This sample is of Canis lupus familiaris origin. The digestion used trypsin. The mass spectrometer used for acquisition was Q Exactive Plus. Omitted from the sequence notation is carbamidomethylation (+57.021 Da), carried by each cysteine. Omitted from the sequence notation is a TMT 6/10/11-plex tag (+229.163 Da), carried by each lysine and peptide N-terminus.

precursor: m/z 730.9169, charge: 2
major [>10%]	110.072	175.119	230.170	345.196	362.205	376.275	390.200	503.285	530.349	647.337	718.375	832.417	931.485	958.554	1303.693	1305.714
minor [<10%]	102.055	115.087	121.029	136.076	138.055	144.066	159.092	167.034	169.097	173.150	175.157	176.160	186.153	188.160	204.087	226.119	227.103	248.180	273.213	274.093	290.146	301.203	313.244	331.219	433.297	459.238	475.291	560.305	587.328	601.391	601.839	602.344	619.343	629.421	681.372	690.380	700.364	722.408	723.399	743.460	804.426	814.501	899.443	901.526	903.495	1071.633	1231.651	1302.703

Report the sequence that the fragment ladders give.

Precursor m/z 730.9169 at 2+ works out to 1459.819 Da neutral mass.

Starting from water plus a proton (19.018), the y series reads from the C-terminus:
y1 376.275: +357.257 = K(+229.16)
y2 433.297: +57.022 = G
y3 530.349: +97.052 = P
y4 629.421: +99.072 = V
y5 743.460: +114.039 = N
y6 814.501: +71.041 = A
y7 901.526: +87.025 = S
y8 958.554: +57.028 = G
y9 1071.633: +113.079 = L/I
Between the last y ion and the whole peptide (MH+): 389.19 = C(+57.02) with the terminal +229.16

b fragments, read from the N-terminus, starting with one proton (1.007):
b1 390.200: +389.193 = C(+57.02) with the terminal +229.16
b2 503.285: +113.085 = L/I
b3 560.305: +57.020 = G
b4 647.337: +87.032 = S
b5 718.375: +71.038 = A
b6 832.417: +114.042 = N
b7 931.485: +99.068 = V
MH+ less water exceeds the last b ion by 511.33, corresponding to an unread stretch

The matched sequence, CIGSANVPGK, has a theoretical mass of 1459.822 Da. The masses do not tell L from I, so that choice is not read from the ladders.

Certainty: very high, 99%
Annotation:
230.170: tag ion
362.205: a1
376.275: y1
390.200: b1
433.297: y2
475.291: a2
503.285: b2
530.349: y3
560.305: b3
619.343: a4
629.421: y4
647.337: b4
690.380: a5
700.364: b5-H2O
718.375: b5
722.408: p-NH3²⁺
743.460: y5
804.426: a6
814.501: y6
832.417: b6
901.526: y7
903.495: a7
931.485: b7
958.554: y8
1071.633: y9